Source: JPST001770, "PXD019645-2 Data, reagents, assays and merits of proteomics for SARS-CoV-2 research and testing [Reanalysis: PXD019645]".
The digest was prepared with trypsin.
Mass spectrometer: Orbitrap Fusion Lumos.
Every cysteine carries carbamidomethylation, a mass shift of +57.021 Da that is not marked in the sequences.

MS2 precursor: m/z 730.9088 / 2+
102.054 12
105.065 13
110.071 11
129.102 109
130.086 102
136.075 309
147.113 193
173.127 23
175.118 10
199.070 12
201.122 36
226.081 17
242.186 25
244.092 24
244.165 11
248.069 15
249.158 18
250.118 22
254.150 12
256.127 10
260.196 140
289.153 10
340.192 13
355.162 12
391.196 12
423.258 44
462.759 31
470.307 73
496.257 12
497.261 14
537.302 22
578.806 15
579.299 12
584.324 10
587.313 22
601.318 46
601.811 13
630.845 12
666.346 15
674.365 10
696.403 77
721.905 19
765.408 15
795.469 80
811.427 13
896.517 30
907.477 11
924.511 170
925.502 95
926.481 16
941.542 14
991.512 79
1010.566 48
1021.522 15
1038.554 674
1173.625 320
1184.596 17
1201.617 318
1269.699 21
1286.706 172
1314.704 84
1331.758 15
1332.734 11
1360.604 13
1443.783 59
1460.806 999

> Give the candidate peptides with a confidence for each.
1. ISLRPEVENYLK (confidence 99%)

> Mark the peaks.
immonium E = 102.05, y1-H2O = 129.10, y1-NH3 = 130.09, immonium Y = 136.08, y1 = 147.11, a2 = 173.13, b2 = 201.12, internal-EN-H2O = 226.08, y2-H2O = 242.19, internal-EN = 244.09, y2 = 260.20, b6-NH3(2+) = 340.19, internal-NYL = 391.20, y3 = 423.26, b8(2+) = 462.76, b4 = 470.31, y8(2+) = 496.26, y4 = 537.30, b10(2+) = 601.32, y10(2+) = 630.85, y5 = 666.35, y11(2+) = 674.37, b6 = 696.40, p-H2O(2+) = 721.91, y6 = 765.41, b7 = 795.47, a8 = 896.52, b8-NH3 = 907.48, b8 = 924.51, y8 = 991.51, a9 = 1010.57, b9-NH3 = 1021.52, b9 = 1038.55, a10 = 1173.63, b10-NH3 = 1184.60, b10 = 1201.62, a11 = 1286.71, b11 = 1314.70, p = 1460.81

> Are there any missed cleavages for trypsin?
No site was missed.

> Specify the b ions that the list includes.
b2, b4, b6, b7, b8, b9, b10 and b11.